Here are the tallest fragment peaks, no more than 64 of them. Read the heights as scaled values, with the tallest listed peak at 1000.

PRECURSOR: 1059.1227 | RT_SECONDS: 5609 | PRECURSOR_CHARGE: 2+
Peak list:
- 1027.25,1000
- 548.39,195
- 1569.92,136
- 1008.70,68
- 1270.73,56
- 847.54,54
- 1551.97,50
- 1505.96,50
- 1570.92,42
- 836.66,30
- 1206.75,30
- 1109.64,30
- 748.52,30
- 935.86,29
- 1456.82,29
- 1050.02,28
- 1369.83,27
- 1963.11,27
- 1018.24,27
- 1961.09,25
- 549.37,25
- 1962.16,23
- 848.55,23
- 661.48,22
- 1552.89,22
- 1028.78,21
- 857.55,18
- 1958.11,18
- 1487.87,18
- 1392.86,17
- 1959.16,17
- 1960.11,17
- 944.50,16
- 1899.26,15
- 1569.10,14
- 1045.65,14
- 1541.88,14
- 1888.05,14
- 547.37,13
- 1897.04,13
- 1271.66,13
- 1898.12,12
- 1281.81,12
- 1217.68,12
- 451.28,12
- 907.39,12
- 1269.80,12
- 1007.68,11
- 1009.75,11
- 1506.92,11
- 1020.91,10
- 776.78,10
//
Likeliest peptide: [TMTpro]-VK[TMTpro]GDM[Oxidation]DVSLPK[TMTpro] - secure, 99%
Share of listed intensity explained: 36%
Cleavages seen: 6 of 10
Species: Homo sapiens
Residues the ladder does not order: V1-K2, G3-D4, M5-D6, P10-K11
Assigned peaks:
- 548.39: y2+
- 661.48: y3+
- 748.52: y4+
- 847.54: y5+
- 1109.64: y7+
- 836.66: b2+
- 1008.70: b4+
- 1270.73: b6+
- 1369.83: b7+
- 1456.82: b8+
- 1569.92: b9+
- 1206.75: y8-H2O+
- 1551.97: b9-H2O+
- 1050.02: prec-H2O++
- 549.37: y2+ iso1
- 1009.75: b4+ iso1
- 1271.66: b6+ iso1
- 1570.92: b9+ iso1

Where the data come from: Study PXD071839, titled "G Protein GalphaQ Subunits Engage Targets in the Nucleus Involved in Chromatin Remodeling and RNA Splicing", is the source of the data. Taxon: Homo sapiens. Experimental condition: strain: HEK293A; material: cells; extract: streptavidin pulldown of biotinylated proteins; multiplexed conditions: Galphaq(Q209L)-TurboID, Galphaq(wild type)-TurboID, TurboID-CaaX control. Protease: trypsin. Acquisition details: instrument Orbitrap Fusion, fragmentation CID. Fragment m/z values are accurate only to about 0.5.